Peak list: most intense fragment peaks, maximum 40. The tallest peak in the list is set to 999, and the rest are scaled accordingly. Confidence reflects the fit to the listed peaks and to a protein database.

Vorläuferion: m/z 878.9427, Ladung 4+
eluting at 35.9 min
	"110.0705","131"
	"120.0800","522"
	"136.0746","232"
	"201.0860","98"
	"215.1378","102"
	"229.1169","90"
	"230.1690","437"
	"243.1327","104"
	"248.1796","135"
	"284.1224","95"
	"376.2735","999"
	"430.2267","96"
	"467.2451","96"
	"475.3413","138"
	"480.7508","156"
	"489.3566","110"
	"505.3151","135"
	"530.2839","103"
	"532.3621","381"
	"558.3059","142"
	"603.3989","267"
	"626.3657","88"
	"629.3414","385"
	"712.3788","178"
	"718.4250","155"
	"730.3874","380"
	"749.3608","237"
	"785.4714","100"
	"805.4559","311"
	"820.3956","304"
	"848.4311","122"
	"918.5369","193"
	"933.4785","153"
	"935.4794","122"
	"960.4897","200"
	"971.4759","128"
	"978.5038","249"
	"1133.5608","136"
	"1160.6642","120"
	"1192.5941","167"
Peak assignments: 376.27 [y1] | 120.08 [imm. F] | 230.17 [cleaved tag] | 629.34 [b5] | 532.36 [y3] | 730.39 [b6] | 805.46 [y6] | 603.40 [y4] | 978.50 [b8] | 960.49 [b8-H2O] | 918.54 [y7] | 712.38 [b6-H2O] | 1192.59 [b10] | 718.43 [y5] | 558.31 [b4] | 475.34 [y2] | 1160.66 [y9] | 243.13 [internal EL] | 215.14 [internal LT] | 201.09 [internal EA]
Candidates, best first:
#1 [TMT6plex]-AGEAATFTVDC[Carbamidomethyl]SEAGEAELTIEILSDAGVK[TMT6plex], fairly high
Precursor error: -6.5 ppm; Explained intensity: 67%; Bonds covered: 13 of 29; Neutral mass: 3511.742 Da; Stretches of unproven order: A1-A4, F7-T8, V9-D10, C11-I21, E22-I23

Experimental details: For digestion, trypsin was used. These are HCD spectra.